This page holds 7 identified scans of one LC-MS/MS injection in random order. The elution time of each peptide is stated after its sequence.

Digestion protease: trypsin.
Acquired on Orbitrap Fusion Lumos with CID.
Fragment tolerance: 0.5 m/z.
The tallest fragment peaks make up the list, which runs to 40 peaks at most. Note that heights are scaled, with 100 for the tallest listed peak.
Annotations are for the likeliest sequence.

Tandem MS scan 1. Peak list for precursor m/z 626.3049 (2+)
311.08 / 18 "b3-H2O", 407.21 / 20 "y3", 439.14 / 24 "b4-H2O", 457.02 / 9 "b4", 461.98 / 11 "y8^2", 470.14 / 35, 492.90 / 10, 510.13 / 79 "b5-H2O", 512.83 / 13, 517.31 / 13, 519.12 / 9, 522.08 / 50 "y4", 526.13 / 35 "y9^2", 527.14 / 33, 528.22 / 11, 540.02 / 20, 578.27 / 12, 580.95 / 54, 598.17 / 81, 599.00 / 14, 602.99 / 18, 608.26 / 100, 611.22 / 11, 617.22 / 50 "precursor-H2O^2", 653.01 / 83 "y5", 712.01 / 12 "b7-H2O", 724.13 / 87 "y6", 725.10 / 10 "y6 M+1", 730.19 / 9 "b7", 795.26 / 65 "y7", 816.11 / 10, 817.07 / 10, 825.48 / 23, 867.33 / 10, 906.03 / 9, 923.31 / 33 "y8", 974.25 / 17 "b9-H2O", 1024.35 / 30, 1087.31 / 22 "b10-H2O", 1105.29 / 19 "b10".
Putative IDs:
  EAQQAAMDFIK | 0.99
Elution time: 43.4 minutes

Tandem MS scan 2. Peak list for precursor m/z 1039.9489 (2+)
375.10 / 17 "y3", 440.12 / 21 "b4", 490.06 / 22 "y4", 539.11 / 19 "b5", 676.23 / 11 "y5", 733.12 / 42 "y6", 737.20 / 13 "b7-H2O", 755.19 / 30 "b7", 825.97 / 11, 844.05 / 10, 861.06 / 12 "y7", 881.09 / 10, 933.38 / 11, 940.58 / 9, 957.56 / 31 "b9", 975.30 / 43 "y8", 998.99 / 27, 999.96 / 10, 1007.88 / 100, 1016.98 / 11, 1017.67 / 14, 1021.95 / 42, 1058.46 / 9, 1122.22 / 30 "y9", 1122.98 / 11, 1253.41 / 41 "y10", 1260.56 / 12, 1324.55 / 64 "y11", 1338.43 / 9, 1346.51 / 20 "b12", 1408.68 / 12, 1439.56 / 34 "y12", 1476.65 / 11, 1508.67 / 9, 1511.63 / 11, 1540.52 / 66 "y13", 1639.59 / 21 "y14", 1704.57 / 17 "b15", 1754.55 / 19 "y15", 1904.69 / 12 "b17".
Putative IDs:
  PNIDVTDAMM[Oxidation]NQGWDAER | 0.98
Elution time: 70.3 minutes

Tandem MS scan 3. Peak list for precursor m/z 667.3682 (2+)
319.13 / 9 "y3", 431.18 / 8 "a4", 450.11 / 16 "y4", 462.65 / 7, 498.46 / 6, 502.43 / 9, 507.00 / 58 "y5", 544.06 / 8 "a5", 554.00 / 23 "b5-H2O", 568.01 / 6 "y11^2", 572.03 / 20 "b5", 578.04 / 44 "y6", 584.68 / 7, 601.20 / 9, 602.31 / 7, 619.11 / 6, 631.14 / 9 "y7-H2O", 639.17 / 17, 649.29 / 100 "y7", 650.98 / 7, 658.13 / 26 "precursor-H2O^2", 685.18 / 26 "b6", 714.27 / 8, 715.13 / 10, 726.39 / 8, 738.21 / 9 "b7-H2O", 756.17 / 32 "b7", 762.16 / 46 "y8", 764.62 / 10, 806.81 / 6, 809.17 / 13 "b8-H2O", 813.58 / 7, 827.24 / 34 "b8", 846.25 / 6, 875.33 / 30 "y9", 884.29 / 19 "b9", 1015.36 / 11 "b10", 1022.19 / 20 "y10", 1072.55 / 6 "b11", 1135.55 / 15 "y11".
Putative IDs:
  PTLFLLAAGMGSR | 0.99
Elution time: 99.3 minutes

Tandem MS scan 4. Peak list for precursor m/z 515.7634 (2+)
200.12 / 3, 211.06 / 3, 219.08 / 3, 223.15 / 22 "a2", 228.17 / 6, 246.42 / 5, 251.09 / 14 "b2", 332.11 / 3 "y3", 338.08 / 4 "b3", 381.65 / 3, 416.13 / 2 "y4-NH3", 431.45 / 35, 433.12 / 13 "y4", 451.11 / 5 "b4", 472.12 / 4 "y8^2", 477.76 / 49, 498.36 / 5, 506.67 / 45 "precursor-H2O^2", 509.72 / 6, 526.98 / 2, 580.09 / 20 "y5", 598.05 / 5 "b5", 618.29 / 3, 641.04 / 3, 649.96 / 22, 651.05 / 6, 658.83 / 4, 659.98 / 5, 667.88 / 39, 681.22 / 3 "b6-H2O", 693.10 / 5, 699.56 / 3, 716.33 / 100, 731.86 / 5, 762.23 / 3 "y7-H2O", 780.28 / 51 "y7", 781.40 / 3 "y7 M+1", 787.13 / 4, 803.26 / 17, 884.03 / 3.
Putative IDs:
  SYSLFTANK | 0.99
Elution time: 29.3 minutes

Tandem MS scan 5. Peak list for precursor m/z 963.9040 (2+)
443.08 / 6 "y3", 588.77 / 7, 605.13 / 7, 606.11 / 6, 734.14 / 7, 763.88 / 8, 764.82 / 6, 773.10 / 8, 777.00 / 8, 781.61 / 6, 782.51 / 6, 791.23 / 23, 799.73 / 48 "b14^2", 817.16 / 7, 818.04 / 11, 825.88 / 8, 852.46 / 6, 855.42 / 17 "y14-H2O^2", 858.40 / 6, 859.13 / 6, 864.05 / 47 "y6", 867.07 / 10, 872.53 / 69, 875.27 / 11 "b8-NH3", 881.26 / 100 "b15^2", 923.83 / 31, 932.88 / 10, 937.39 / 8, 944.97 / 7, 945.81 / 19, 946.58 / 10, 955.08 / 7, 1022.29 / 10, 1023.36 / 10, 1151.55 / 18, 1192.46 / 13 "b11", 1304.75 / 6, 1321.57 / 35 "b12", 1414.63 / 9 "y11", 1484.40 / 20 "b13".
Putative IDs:
  AQQNANHQGNEEYNYF | 0.99
Elution time: 25.5 minutes

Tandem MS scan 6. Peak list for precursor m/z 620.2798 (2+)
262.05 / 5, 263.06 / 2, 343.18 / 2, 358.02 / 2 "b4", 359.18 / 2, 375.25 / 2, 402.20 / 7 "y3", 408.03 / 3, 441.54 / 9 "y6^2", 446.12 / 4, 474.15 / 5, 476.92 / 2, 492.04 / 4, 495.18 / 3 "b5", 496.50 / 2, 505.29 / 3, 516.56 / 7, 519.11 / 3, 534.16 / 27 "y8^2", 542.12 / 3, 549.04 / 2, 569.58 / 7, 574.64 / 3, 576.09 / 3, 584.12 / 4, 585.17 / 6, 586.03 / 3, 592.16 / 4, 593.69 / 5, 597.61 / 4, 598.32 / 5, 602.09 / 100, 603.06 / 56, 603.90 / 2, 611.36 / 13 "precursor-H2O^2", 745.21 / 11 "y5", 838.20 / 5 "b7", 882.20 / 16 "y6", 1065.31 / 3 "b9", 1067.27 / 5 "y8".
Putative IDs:
  TAGQHC[Nethylmaleimide]DNLR | 0.99
Elution time: 10.2 minutes

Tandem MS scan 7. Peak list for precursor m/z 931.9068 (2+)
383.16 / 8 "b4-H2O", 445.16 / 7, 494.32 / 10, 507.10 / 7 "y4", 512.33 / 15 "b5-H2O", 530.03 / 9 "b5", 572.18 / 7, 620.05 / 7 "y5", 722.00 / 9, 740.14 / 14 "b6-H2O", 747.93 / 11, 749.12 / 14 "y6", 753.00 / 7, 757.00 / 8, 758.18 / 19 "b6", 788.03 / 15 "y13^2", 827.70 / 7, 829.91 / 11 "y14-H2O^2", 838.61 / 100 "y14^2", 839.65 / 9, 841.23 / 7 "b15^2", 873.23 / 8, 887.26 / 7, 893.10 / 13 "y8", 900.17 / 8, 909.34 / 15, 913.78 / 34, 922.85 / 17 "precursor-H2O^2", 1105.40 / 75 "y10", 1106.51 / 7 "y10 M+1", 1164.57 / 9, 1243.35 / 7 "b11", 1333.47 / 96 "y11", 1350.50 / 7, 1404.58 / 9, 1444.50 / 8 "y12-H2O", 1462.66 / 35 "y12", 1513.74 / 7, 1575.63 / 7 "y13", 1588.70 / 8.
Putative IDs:
  SVTLEC[Nethylmaleimide]PDGSELSHTY | 0.99
Elution time: 76.7 minutes